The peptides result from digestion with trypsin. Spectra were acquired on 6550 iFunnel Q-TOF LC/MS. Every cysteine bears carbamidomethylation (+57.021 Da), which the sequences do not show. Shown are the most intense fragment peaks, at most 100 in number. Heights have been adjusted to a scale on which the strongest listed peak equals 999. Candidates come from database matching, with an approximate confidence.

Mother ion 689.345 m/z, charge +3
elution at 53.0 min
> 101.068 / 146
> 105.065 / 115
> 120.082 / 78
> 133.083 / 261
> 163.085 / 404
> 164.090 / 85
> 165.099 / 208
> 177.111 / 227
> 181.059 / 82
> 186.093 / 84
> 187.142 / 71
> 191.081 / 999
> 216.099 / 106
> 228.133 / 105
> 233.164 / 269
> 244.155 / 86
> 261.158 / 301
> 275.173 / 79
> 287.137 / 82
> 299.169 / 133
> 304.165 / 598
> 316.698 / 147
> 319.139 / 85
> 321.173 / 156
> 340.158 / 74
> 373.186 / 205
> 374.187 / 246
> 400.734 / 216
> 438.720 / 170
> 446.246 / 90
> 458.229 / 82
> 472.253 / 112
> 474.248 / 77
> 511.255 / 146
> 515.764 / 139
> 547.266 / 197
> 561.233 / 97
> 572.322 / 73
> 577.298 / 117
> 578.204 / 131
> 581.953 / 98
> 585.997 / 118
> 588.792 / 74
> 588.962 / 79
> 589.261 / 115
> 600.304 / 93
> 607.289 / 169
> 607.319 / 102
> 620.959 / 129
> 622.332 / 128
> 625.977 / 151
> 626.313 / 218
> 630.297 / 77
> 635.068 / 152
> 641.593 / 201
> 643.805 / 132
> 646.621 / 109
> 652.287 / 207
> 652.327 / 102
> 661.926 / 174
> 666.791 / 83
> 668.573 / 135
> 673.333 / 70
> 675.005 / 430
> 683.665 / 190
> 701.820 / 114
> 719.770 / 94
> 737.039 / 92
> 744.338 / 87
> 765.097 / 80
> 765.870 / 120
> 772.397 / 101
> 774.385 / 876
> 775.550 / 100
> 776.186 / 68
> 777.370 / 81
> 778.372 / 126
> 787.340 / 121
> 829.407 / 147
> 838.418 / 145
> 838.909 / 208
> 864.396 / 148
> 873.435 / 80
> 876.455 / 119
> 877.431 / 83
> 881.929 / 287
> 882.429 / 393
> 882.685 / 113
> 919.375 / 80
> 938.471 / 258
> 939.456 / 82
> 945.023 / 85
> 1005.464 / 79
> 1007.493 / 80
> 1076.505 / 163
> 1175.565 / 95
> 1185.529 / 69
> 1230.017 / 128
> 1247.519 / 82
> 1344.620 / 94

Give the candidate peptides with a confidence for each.
(carb)-FLSQPFQVAEVFTGHMGK (highly likely)

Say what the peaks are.
  191.08 b1
  774.39 y14 2+
  304.17 b2
  163.09 a1
  882.43 y16 2+ isotope
  881.93 y16 2+
  938.47 y17 2+
  373.19 b3-H2O
  683.67 prec-NH3 3+
  438.72 y8 2+
  1076.51 y10
  829.41 y15-H2O 2+
  838.42 y15 2+
  299.17 QVA internal
  643.81 y12-NH3 2+
  765.87 y14-NH3 2+
  876.46 y8
  472.25 PFQV internal
  652.33 y12 2+
  1175.57 y11
  164.09 a1 isotope
  777.37 y7
  873.44 b7-H2O
  1005.46 y9
  120.08 F immonium
  630.30 y6

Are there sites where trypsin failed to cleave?
There are none.

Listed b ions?
b1 and b2.